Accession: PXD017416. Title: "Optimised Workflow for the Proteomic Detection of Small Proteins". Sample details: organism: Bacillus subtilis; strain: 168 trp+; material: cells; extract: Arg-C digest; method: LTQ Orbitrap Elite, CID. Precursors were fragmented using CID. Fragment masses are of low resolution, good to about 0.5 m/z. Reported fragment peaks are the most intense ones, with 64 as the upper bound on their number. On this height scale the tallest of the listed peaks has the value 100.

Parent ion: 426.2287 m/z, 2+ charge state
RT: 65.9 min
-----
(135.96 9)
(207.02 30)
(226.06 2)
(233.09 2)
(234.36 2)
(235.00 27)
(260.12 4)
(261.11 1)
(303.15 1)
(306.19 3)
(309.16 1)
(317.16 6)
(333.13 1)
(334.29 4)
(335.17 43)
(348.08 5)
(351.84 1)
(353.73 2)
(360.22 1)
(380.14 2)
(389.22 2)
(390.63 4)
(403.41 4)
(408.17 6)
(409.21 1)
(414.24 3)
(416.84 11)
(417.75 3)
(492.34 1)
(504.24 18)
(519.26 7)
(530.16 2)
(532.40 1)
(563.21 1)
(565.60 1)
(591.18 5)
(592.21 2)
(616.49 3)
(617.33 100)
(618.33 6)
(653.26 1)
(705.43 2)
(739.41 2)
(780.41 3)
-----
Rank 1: AYIDEIK
ID confidence: very high, 99%
Modifications: none
Formula: C39H62N8O13
Monoisotopic mass: 850.4436 Da
Precursor mass error: -0.9 ppm
Bond coverage: 6 of 6
Precursor neutral mass: 850.443 Da
Order not shown by the fragments: none
Fragment annotation:
135.96  immonium Y
207.02  a2
235.00  b2
260.12  y2
348.08  b3
389.22  y3
390.63  y6++
416.84  p-H2O++
504.24  y4
592.21  b5
617.33  y5
618.33  y5 M+1
705.43  b6
780.41  y6